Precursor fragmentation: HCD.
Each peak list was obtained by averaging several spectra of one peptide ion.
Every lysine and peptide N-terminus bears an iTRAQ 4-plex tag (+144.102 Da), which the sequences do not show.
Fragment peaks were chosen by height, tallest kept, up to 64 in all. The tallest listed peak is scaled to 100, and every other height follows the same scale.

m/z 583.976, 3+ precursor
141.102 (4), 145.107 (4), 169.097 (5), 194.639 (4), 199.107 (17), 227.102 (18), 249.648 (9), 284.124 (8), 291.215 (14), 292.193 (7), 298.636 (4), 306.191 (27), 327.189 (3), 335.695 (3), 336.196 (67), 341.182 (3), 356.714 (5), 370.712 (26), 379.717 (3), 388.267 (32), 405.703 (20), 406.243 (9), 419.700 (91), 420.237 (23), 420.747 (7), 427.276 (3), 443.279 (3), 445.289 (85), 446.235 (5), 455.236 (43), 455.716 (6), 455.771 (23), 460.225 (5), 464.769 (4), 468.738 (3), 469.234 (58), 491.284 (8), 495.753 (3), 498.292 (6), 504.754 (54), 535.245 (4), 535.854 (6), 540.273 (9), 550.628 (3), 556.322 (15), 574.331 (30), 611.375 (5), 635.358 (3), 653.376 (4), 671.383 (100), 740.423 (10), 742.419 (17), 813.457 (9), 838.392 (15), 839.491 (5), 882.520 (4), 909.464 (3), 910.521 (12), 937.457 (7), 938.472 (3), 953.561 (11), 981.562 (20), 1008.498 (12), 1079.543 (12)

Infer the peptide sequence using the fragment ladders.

Precursor: m/z 583.976; charge: 3+; neutral mass: 1748.906 Da.

y ions, from the C-terminus, starting at water plus a proton (19.018):
y1 291.215: +272.197 = K(+144.10)
y2 388.267: +97.052 = P
y3 445.289: +57.022 = G
y4 574.331: +129.042 = E
y5 671.383: +97.052 = P
y6 742.419: +71.036 = A
y7 813.457: +71.038 = A
From the last y ion to the whole peptide (MH+): 936.46 = a gap, not read here

b ions: N-terminus first, starting mass one proton (1.007):
b? 838.392: +837.385 = a gap, not read here
b? 937.457: +99.065 = V
b? 1008.498: +71.041 = A
b? 1079.543: +71.045 = A

Partial sequence: <837.385>VAAPEGPK.

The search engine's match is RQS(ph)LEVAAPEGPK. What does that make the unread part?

(itraq4)-RQS(ph)LE accounts for the 837.385 gap (calc. 837.387).
Total: 1748.907 Da calculated, 1748.906 Da from the precursor.

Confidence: 99%
Peak annotations: 141.10: int. AP-CO; 145.11: whole tag; 169.10: int. AP; 194.64: y2++; 199.11: int. PE-CO; 227.10: int. PE; 249.65: b3-H3PO4++; 284.12: int. PEG; 291.22: y1; 298.64: b3++; 306.19: b4-H3PO4++; 327.19: y5-H2O++; 336.20: y5++; 370.71: b5-H3PO4++; 388.27: y2; 419.70: b5++; 427.28: y3-H2O; 445.29: y3; 460.23: b6-H2O++; 469.23: b6++; 491.28: b8-H3PO4++; 495.75: b7-H2O++; 498.29: b3-H3PO4; 504.75: b7++; 540.27: b8++; 556.32: y4-H2O; 574.33: y4; 611.38: b4-H3PO4; 653.38: y5-H2O; 671.38: y5; 740.42: b5-H3PO4; 742.42: y6; 813.46: y7; 838.39: b5; 839.49: b6-H3PO4; 909.46: a6; 910.52: b7-H3PO4; 937.46: b6; 938.47: b6 M+1; 981.56: b8-H3PO4; 1008.50: b7; 1079.54: b8